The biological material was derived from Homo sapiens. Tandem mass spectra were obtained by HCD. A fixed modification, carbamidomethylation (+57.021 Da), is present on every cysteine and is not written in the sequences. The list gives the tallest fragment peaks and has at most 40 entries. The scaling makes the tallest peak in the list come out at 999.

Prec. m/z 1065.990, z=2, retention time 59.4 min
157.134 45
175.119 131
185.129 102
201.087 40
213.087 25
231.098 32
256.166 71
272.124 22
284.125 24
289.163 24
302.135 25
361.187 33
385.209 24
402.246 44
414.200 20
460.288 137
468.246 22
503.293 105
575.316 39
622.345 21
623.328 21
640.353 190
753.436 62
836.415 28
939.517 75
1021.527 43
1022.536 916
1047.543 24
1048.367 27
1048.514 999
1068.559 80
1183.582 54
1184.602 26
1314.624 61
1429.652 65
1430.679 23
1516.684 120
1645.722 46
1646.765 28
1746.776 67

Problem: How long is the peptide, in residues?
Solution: 18 residues long.

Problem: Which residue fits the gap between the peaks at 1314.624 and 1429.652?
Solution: The gap equals 115.028 and corresponds to aspartate (D), which has a residue mass of 115.027.

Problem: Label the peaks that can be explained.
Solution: 175.119 [y1 +R], 289.163 [y2 +N], 402.246 [y3 +L], 503.293 [y4 +T], 640.353 [y5 +H], 753.436 [y6 +I], 939.517 [y7 +W], 1068.559 [y8 +E], 1183.582 [y9 +D], 1314.624 [y10 +M], 1429.652 [y11 +D], 1516.684 [y12 +S], 1645.722 [y13 +E], 1746.776 [y14 +T], 185.129 [b2 +LA], 256.166 [b3 +A], 385.209 [b4 +E], 622.345 [y5-H2O], 623.328 [y5-NH3], 468.246 [b5-H2O], 157.134 [a2], 272.124 [int AAE], 284.125 [int AET-H2O], 302.135 [int AET]

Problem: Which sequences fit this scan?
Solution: LAAETESDMDEWIHTLNR
Probability correct: 0.99

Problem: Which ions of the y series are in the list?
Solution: y1, y2, y3, y4, y5, y6, y7, y8, y9, y10, y11, y12, y13 and y14.

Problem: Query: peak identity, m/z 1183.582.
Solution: The ion y9 accounts for m/z 1183.582: the last 9 residues (DEWIHTLNR), charge 1+.

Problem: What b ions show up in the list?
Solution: b2, b3 and b4.

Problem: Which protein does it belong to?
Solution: Dedicator of cytokinesis protein 10 (DOCK10, Q96BY6), residues 270 to 287.